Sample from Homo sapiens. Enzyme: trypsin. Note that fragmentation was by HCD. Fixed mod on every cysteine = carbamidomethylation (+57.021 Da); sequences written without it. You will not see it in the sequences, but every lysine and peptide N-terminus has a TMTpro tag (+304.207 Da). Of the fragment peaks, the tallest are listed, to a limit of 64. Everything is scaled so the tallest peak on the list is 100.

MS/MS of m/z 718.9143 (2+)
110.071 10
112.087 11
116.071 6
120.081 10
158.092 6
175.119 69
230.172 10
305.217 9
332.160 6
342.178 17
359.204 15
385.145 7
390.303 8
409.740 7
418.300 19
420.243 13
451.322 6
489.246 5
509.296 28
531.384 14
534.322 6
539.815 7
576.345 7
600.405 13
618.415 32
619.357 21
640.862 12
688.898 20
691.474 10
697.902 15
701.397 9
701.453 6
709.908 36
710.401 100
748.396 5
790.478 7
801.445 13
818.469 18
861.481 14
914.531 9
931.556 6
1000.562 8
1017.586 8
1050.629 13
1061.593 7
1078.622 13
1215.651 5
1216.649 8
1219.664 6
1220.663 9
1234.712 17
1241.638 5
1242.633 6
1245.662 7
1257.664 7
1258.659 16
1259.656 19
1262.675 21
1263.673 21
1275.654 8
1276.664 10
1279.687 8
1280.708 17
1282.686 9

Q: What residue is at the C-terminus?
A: R = arginine.

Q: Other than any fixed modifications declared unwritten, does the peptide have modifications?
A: No.

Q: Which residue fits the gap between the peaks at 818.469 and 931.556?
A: It works out to 113.087, which fits leucine or isoleucine (L/I) (residue mass 113.084).

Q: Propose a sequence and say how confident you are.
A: DRIEIFPSR
Confidence: secure, 99%

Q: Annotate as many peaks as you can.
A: [(112.087, "imm(R-NH3)"), (120.081, "imm(F)"), (158.092, "y1-NH3"), (175.119, "y1"), (305.217, "whole tag"), (332.160, "internal FPS"), (342.178, "y3-NH3"), (359.204, "y3"), (409.740, "b4^2+"), (420.243, "b1"), (489.246, "y4-NH3"), (509.296, "y8^2+"), (539.815, "b6^2+"), (576.345, "b2"), (619.357, "y5"), (709.908, "prec-H2O^2+"), (710.401, "prec-NH3^2+"), (748.396, "y6"), (790.478, "a4"), (801.445, "b4-NH3"), (818.469, "b4"), (861.481, "y7"), (914.531, "b5-NH3"), (931.556, "b5"), (1000.562, "y8-NH3"), (1017.586, "y8"), (1050.629, "a6"), (1061.593, "b6-NH3"), (1078.622, "b6")]

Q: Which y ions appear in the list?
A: y1, y3, y5, y6, y7 and y8.

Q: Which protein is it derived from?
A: V-type proton ATPase subunit D (ATP6V1D, Q9Y5K8), residues 5 to 13.

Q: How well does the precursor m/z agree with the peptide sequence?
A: The error is +2.3 ppm relative to the theoretical m/z of 718.9127.